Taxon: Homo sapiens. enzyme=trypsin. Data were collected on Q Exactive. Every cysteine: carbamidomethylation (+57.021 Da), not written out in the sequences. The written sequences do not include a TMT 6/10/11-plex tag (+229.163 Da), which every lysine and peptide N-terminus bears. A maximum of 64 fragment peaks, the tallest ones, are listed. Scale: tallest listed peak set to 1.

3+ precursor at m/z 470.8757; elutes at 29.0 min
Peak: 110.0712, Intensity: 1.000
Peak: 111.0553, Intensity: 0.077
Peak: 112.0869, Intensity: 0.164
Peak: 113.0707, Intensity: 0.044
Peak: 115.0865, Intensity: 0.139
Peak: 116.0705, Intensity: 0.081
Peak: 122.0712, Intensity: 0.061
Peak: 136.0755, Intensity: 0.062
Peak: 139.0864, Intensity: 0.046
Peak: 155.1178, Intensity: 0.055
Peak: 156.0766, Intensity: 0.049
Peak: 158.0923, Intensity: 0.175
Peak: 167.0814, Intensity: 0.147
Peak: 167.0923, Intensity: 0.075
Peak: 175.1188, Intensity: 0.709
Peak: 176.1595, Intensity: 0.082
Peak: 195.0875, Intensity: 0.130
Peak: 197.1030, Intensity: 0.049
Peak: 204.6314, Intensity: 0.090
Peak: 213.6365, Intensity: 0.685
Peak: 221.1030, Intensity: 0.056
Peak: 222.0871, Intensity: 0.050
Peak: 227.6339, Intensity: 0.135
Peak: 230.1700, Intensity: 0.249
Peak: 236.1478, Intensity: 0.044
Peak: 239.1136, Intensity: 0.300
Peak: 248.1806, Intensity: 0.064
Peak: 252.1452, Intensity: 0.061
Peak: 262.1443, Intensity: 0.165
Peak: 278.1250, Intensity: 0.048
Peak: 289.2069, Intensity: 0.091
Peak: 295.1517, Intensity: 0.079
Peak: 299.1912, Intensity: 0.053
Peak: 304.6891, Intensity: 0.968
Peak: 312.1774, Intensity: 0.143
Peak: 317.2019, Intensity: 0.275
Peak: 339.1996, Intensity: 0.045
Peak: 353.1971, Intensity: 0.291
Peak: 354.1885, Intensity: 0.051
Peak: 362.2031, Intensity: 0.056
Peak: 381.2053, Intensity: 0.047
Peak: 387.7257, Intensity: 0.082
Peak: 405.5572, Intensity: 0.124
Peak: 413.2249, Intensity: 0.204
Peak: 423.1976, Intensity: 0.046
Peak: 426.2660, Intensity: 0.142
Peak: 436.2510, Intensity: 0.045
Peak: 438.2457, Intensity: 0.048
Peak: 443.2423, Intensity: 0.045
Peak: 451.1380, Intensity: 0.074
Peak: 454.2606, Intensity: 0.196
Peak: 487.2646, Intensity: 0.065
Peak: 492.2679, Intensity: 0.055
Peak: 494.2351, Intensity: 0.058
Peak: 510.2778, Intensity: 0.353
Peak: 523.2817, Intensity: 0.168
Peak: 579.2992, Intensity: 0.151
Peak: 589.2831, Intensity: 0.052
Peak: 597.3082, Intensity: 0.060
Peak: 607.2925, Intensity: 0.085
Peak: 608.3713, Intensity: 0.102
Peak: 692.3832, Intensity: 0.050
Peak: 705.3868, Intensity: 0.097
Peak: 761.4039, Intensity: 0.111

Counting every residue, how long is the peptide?
The peptide is 9 residues long.

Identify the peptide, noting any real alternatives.
- SHS[Phospho]LS[Phospho]PTHR (almost certain, 99%)

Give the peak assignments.
110.0712 imm. H; 175.1188 y1; 510.2778 y4; 239.1136 TH internal; 317.2019 b1; 230.1700 cleaved tag; 413.2249 y3; 454.2606 b2; 158.0923 y1-NH3; 523.2817 b3-H3PO4; 262.1443 b3-H3PO4++; 112.0869 imm. R-NH3; 579.2992 y5-H3PO4; 312.1774 y2; 426.2660 a2; 227.6339 b2++; 289.2069 a1; 295.1517 y2-NH3; 221.1030 TH-H2O internal; 492.2679 y4-H2O; 692.3832 y6-H3PO4; 436.2510 b2-H2O

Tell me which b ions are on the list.
b1 and b2.

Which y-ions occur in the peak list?
y1, y2, y3 and y4.

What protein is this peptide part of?
Centrosomal protein of 112 kDa (CEP112, Q8N8E3), residues 169 to 177.

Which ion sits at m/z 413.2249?
Identity of m/z 413.2249: y3 - the last 3 residues (THR), charge 1+.